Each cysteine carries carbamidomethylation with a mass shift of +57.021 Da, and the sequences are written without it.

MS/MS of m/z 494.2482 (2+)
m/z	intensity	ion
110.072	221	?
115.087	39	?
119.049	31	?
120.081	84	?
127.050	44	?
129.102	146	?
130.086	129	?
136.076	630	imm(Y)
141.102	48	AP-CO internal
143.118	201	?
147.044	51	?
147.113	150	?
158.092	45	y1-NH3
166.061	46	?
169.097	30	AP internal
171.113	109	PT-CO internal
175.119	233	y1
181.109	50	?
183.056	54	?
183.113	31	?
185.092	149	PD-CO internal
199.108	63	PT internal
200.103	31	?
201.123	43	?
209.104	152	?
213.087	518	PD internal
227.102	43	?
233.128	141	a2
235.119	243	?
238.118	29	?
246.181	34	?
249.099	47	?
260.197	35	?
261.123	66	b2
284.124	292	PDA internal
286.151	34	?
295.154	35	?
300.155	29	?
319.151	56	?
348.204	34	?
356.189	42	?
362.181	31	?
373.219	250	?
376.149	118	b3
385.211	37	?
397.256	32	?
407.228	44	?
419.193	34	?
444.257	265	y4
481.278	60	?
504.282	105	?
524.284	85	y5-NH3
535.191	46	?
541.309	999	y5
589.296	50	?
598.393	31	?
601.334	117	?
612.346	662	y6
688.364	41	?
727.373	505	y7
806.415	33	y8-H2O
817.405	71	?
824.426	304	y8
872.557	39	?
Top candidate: YPDAPPTAR - 99%
Molecular formula: C44H66N12O14 | Calculated monoisotopic mass: 986.4821 Da | Share of listed intensity explained: 63% | Protein's organism: Spodoptera frugiperda | Neutral mass: 986.482 Da

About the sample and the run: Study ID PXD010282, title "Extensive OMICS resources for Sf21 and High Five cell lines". Organisms in this study: Spodoptera frugiperda and Trichoplusia ni. Sample details: strain: Sf21; material: cells; extract: tryptic peptides, high pH reversed-phase prefractionated; method: MaxQuant Andromeda peak list, HCD FTMS. Enzyme: trypsin. Peaks come from MaxQuant's processed lists, in which most multiply charged fragments are given as 1+.